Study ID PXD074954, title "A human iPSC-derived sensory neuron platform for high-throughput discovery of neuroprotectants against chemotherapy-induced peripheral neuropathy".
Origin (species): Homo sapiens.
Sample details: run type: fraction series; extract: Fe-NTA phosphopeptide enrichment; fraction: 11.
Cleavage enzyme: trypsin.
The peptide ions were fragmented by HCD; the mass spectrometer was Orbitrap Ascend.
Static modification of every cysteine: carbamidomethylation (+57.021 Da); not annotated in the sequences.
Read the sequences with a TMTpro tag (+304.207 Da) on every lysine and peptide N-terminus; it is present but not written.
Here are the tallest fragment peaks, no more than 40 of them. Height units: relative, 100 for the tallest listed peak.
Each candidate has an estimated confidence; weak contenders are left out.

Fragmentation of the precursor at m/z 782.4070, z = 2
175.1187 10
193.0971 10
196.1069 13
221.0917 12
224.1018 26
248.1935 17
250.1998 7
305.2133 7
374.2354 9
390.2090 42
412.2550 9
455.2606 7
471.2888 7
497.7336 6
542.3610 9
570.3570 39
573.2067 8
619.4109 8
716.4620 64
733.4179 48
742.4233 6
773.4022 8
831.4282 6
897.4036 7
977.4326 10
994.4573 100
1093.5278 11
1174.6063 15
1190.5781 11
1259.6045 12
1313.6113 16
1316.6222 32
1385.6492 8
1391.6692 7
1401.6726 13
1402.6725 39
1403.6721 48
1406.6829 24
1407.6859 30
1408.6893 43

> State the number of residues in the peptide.
Length: 12 residues.

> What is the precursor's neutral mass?
1562.799 Da, the result of (m/z minus 1.00728) times 2.

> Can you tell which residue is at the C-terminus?
Arginine [R].

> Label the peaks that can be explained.
y1 (175.12), y3 (390.21), y8 (897.40), y9 (994.46), y9^2 (497.73), y10 (1093.53), y11 (1190.58), b1 (374.24), b2 (471.29), b3 (570.36), b9 (1174.61), y9-NH3 (977.43), a3 (542.36), prec-H2O^2 (773.40), whole tag (305.21)

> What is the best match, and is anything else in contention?
S[-18.0106]PVPSAFSDQSR [0.90]

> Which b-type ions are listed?
b1, b2, b3 and b9.